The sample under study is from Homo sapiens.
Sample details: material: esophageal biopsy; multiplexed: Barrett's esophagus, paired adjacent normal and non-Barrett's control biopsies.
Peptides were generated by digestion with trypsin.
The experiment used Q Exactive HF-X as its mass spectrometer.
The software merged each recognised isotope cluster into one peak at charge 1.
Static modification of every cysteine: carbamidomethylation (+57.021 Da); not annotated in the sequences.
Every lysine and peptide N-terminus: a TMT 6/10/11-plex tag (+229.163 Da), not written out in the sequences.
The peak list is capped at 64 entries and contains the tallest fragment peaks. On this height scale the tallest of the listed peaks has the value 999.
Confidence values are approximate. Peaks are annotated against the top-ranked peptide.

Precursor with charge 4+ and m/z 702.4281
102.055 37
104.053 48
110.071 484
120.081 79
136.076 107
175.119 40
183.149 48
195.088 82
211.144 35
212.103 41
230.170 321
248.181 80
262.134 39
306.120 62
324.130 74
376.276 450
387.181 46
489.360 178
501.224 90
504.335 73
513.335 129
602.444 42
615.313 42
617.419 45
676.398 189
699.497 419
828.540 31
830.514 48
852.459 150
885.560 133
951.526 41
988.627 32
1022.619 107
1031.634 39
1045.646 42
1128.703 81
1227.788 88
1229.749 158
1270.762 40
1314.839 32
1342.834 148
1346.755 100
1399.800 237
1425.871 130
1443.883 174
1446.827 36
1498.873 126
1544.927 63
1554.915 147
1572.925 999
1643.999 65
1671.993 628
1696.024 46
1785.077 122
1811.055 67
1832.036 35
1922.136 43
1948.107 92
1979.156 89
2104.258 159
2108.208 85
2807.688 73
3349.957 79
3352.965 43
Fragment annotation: {"imm. E": 102.06, "imm. H": 110.07, "internal PI-CO": 183.15, "internal HG": 195.09, "internal PI": 211.14, "tag ion": 230.17, "internal HGE-H2O": 306.12, "internal HGE": 324.13, "y1": 376.28, "y2": 489.36, "y3": 602.44, "y4": 699.50, "y5": 828.54, "y6": 885.56, "y7": 1022.62, "b6": 1128.70, "b7": 1229.75, "a8": 1314.84, "b8": 1342.83, "b9-H2O": 1425.87, "b9": 1443.88, "a10": 1544.93, "b10-H2O": 1554.92, "b10": 1572.93, "a11": 1644.00, "b11": 1671.99, "b12": 1785.08, "b13": 1922.14, "b14": 1979.16, "b15": 2108.21}
Suggested sequence: LIKEGETITEVIHGEPIIK (0.99)
Formula: C120[13C]12H223N26[15N]3O36; Matched intensity: 68%; Bond coverage: 13 of 18; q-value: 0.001; Protein: Periostin (POSTN, Q15063); Location: 713-731; Taxon: Homo sapiens; Measured neutral mass: 2805.683 Da; Order not shown by the fragments: L1-E6